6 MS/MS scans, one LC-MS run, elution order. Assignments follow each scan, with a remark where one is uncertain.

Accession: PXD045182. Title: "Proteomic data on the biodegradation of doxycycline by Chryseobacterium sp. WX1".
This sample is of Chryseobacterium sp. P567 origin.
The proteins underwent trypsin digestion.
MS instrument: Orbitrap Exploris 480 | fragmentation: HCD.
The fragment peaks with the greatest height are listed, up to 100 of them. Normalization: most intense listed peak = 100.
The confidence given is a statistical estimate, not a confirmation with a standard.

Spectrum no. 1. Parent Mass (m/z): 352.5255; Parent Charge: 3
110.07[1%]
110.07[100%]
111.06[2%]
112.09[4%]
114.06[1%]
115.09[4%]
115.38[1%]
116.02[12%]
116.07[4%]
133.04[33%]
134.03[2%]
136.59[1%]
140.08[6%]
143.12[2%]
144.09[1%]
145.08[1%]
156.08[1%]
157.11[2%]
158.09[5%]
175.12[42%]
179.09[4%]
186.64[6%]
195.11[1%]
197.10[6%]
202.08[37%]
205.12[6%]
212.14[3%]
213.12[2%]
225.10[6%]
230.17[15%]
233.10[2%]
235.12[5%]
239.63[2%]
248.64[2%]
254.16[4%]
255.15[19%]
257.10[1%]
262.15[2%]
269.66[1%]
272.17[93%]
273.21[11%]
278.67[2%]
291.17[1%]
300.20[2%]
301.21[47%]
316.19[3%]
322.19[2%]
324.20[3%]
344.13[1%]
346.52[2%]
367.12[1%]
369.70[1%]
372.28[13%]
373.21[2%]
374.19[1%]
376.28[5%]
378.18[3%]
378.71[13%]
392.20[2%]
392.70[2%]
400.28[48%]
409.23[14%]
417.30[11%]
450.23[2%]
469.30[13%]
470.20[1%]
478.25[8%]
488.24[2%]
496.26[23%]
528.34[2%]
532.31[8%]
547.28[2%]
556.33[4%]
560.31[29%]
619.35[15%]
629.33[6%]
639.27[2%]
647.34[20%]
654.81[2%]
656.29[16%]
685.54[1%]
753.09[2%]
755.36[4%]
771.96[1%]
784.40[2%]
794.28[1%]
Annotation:
110.07,H immonium
112.09,R-NH3 immonium
133.04,C(cam) immonium
136.59,y2++
157.11,y1-H2O+
158.09,y1-NH3+
175.12,y1+
197.10,internal SH-CO
205.12,y3++
225.10,internal SH
230.17,whole tag
235.12,internal HP
239.63,y4-H2O++
248.64,y4++
254.16,y2-H2O+
255.15,y2-NH3+
272.17,y2+
273.21,a1+
301.21,b1+
346.52,prec-H2O+++
372.28,a2+
378.18,y6++
392.20,y3-NH3+
392.70,b5++
400.28,b2+
409.23,y3+
478.25,y4-H2O+
496.26,y4+
532.31,a3+
560.31,b3+
619.35,a4+
629.33,b4-H2O+
639.27,y5-NH3+
647.34,b4+
656.29,y5+
755.36,y6+
784.40,b5+
Potential peptides:
1. [+229.1629]-AVC[+57.0215]SHPR, secure, 99%
Modifications: a TMT 6/10/11-plex tag on the N-terminus and carbamidomethylation on C3; Theoretical neutral mass: 1054.5545 Da; Mass error: +0.2 ppm; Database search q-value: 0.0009; Residues the ladder does not order: none

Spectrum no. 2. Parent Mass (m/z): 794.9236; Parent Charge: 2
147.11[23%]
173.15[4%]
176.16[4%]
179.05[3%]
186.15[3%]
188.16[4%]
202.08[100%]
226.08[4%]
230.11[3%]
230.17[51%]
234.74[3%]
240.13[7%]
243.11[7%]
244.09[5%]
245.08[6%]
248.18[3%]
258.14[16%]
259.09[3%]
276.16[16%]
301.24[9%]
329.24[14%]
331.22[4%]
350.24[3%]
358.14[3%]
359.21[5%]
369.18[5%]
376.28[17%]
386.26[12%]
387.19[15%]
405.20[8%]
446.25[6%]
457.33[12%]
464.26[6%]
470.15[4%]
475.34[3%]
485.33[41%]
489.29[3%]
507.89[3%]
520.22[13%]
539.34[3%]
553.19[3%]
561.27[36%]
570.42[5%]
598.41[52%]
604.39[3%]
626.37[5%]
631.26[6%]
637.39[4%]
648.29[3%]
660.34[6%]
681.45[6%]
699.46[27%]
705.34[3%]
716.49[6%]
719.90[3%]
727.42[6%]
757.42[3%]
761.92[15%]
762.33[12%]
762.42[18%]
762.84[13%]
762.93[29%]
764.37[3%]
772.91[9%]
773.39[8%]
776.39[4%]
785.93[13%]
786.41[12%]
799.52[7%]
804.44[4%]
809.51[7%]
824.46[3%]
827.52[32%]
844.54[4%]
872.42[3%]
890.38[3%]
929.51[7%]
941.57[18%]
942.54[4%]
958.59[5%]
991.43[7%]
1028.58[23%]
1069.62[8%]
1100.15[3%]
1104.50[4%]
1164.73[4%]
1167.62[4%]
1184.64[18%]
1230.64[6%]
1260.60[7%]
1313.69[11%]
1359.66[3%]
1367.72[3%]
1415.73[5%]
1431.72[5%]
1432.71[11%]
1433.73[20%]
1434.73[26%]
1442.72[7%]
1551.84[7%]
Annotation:
230.17,whole tag
331.22,a1+
359.21,b1+
376.28,y1+
446.25,b2+
539.34,y2+
561.27,b3+
626.37,y3+
660.34,b4+
727.42,y4+
785.93,prec-H2O++
786.41,prec-NH3++
929.51,y6+
1028.58,y7+
1230.64,y9+
Potential peptides:
1. [+229.1629]-ESN[+0.9840]VTTTSYK[+229.1629], probable, 85%
2. other, outside chance, 15%
Modifications: a TMT 6/10/11-plex tag on the N-terminus, deamidation on N3 and a TMT 6/10/11-plex tag on K10; Theoretical neutral mass: 1587.8398 Da; Mass error: -4.5 ppm; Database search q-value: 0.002; From protein: TonB-dependent siderophore receptor (EU348_12360, A0A411DNI3); Residues the ladder does not order: none

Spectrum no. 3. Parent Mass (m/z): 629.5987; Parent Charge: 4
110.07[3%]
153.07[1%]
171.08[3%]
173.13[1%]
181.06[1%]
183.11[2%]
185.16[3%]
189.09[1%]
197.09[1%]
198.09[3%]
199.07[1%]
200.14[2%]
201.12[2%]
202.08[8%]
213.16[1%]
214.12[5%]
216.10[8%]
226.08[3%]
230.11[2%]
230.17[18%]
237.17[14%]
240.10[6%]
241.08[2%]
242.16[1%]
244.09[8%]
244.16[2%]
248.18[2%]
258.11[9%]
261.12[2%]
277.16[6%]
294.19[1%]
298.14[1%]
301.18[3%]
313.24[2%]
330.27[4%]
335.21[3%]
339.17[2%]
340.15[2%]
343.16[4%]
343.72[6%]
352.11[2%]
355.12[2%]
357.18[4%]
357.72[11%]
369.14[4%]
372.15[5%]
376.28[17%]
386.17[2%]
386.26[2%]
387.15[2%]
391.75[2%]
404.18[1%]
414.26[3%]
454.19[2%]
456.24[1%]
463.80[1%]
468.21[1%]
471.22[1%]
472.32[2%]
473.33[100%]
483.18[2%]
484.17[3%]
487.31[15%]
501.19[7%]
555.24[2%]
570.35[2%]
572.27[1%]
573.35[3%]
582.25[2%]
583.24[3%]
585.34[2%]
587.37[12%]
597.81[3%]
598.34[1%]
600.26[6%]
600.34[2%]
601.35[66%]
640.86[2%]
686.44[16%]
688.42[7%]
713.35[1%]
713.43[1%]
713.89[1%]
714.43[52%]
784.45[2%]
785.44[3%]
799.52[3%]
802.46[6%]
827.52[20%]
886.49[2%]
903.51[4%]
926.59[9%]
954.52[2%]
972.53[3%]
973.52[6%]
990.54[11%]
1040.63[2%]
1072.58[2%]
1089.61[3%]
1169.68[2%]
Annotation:
171.08,internal ST-H2O
185.16,internal IV-CO
189.09,internal ST
198.09,internal TN-H2O
213.16,internal IV
214.12,internal VN
216.10,internal TN
226.08,internal EN-H2O
230.11,internal EQ-CO
230.17,whole tag
237.17,y2++
240.10,internal EQ-H2O
244.09,internal EN
244.16,b2++
258.11,internal EQ
294.19,y3++
301.18,b3++
330.27,a1+
339.17,internal ENI-H2O
343.16,internal VNE
357.18,internal ENI
357.72,b4++
369.14,internal EQE-H2O
372.15,internal NEQ
376.28,y1+
387.15,internal EQE
404.18,internal STNT
414.26,b5++
456.24,internal IVNE
463.80,b6++
471.22,internal VNEQ
473.33,y2+
487.31,b2+
501.19,internal NEQE
570.35,y3-NH3+
573.35,a3+
585.34,b8++
587.37,y3+
601.35,b3+
640.86,b9-NH3++
686.44,a4+
688.42,y4+
713.89,b10++
714.43,b4+
784.45,y5-H2O+
785.44,y5-NH3+
799.52,a5+
802.46,y5+
827.52,b5+
886.49,y6-NH3+
903.51,y6+
926.59,b6+
972.53,y7-H2O+
973.52,y7-NH3+
990.54,y7+
1040.63,b7+
1072.58,y8-NH3+
1089.61,y8+
1169.68,b8+
Potential peptides:
1. K[+229.1629]ENIIVNEQEVSTNTNPK[+229.1629], secure, 98%
Modifications: a TMT 6/10/11-plex tag on K1 and a TMT 6/10/11-plex tag on K18; Theoretical neutral mass: 2514.3695 Da; Mass error: -1.5 ppm; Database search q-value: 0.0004; Residues the ladder does not order: K1-E2, Q9-E10

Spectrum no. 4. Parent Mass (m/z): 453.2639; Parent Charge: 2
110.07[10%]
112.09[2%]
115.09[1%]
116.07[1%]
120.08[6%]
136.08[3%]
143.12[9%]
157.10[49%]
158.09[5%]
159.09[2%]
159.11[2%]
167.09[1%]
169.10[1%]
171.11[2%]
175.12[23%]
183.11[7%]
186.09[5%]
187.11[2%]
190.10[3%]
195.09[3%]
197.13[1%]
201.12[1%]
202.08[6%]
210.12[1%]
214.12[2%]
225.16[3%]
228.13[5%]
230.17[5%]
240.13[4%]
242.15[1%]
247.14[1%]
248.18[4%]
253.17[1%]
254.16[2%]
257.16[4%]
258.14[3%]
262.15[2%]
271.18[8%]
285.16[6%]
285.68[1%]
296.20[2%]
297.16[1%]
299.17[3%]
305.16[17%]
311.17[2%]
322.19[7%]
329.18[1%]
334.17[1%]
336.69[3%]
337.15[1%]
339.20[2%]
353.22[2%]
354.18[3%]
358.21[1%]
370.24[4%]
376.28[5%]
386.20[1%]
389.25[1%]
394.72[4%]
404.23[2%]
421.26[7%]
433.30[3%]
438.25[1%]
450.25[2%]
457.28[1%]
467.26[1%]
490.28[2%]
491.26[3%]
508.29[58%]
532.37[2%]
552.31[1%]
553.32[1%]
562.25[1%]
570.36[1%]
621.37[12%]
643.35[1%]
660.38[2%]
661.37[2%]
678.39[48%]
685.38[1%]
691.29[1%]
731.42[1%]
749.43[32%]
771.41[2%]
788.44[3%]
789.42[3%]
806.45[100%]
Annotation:
112.09,R-NH3 immonium
120.08,F immonium
143.12,internal GI-CO
157.10,b2+
158.09,y1-NH3+
159.11,internal SV-CO
169.10,internal SV-H2O
171.11,internal GI
175.12,y1+
183.11,internal IS-H2O
186.09,internal GAG
187.11,internal SV
201.12,internal IS
210.12,b3-H2O+
228.13,b3+
240.13,internal GIS-H2O
242.15,internal AGI
247.14,internal VF
257.16,a4+
258.14,internal GIS
285.16,b4+
299.17,internal GAGI
305.16,y2-NH3+
322.19,y2+
329.18,internal AGIS
334.17,internal SVF
394.72,y8-H2O++
404.23,y3-NH3+
421.26,y3+
467.26,b6-H2O+
490.28,y4-H2O+
491.26,y4-NH3+
508.29,y4+
621.37,y5+
660.38,y6-H2O+
661.37,y6-NH3+
678.39,y6+
749.43,y7+
788.44,y8-H2O+
789.42,y8-NH3+
806.45,y8+
Potential peptides:
1. VGAGISVFR, favoured, 80%
2. VGAGLSVFR, outside chance, 15%

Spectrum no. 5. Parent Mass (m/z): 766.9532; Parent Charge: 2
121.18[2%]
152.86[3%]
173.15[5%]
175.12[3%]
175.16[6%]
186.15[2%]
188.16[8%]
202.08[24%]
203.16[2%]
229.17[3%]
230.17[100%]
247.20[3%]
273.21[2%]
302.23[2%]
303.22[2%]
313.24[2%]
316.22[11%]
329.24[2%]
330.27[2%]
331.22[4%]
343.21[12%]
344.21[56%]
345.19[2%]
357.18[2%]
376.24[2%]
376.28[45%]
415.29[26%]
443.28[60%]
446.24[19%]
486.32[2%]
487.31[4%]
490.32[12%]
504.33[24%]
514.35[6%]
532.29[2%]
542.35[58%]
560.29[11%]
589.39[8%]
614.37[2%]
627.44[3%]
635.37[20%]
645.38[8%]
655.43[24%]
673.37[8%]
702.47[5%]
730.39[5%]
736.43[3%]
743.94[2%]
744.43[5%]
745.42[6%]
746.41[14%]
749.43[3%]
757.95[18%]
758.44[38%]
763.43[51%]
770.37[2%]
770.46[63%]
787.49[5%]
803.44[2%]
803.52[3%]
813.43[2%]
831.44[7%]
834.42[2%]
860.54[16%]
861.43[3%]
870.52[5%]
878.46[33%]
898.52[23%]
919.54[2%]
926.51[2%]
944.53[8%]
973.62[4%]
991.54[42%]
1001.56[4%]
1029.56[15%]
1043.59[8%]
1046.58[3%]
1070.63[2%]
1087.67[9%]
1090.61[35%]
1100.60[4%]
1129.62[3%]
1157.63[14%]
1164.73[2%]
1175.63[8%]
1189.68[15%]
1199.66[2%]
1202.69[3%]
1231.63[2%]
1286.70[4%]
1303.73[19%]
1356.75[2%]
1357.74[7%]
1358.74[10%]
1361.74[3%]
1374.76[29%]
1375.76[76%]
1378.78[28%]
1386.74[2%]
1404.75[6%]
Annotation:
230.17,whole tag
316.22,a1+
344.21,b1+
357.18,internal LDQ
376.28,y1+
415.29,a2+
443.28,b2+
486.32,y2-H2O+
487.31,y2-NH3+
504.33,y2+
514.35,a3+
542.35,b3+
627.44,a4+
635.37,y3+
655.43,b4+
745.42,y4-H2O+
746.41,y4-NH3+
757.95,prec-H2O++
758.44,prec-NH3++
763.43,y4+
770.46,b5+
861.43,y5-NH3+
870.52,a6+
878.46,y5+
898.52,b6+
991.54,y6+
1001.56,a7+
1029.56,b7+
1090.61,y7+
1129.62,a8+
1157.63,b8+
1189.68,y8+
Potential peptides:
1. [+229.1629]-NVVLDQMQK[+229.1629], probable, 90%
Modifications: a TMT 6/10/11-plex tag on the N-terminus and a TMT 6/10/11-plex tag on K9; Theoretical neutral mass: 1531.8798 Da; Mass error: +7.9 ppm; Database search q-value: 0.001; Residues the ladder does not order: none

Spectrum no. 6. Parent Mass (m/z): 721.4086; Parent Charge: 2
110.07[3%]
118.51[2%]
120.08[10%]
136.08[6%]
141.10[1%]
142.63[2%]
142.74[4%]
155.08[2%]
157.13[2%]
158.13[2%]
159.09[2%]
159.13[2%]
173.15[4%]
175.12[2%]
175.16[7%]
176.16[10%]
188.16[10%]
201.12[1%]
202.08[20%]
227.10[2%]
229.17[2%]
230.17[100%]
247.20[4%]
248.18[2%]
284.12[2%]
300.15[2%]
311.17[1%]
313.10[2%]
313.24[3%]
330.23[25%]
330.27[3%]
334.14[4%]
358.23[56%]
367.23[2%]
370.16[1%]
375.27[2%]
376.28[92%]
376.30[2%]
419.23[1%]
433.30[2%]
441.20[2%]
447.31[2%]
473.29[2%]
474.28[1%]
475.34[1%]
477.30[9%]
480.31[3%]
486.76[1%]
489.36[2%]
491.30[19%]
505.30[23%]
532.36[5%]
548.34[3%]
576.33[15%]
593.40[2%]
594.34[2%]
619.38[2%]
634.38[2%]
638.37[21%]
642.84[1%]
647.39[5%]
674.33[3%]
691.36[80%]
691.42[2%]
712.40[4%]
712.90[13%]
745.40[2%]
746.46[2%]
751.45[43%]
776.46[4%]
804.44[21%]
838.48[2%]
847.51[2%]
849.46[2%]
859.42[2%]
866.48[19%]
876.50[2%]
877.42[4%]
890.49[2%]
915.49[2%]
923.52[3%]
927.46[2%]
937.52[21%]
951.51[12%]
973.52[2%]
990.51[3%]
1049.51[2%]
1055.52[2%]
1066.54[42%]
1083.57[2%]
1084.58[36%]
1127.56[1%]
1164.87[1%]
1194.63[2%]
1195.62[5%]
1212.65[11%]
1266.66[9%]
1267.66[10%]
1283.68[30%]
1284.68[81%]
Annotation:
120.08,F immonium
230.17,whole tag
300.15,internal AN[+0.9840]L
330.23,a1+
334.14,internal FAN[+0.9840]
358.23,b1+
367.23,y4-H2O++
376.28,y1+
473.29,y2-H2O+
474.28,y2-NH3+
477.30,a2+
491.30,y2+
505.30,b2+
548.34,a3+
576.33,b3+
638.37,y3+
674.33,b4-NH3+
691.36,b4+
712.40,prec-H2O++
712.90,prec-NH3++
751.45,y4+
804.44,b5+
849.46,y5-NH3+
866.48,y5+
923.52,a6+
937.52,y6+
951.51,b6+
1049.51,b7-NH3+
1066.54,b7+
1084.58,y7+
Potential peptides:
1. [+229.1629]-QFAN[+0.9840]LFDK[+229.1629], secure, 99%
Modifications: a TMT 6/10/11-plex tag on the N-terminus, deamidation on N4 and a TMT 6/10/11-plex tag on K8; Theoretical neutral mass: 1440.8019 Da; Mass error: +0.5 ppm; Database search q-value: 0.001; Residues the ladder does not order: none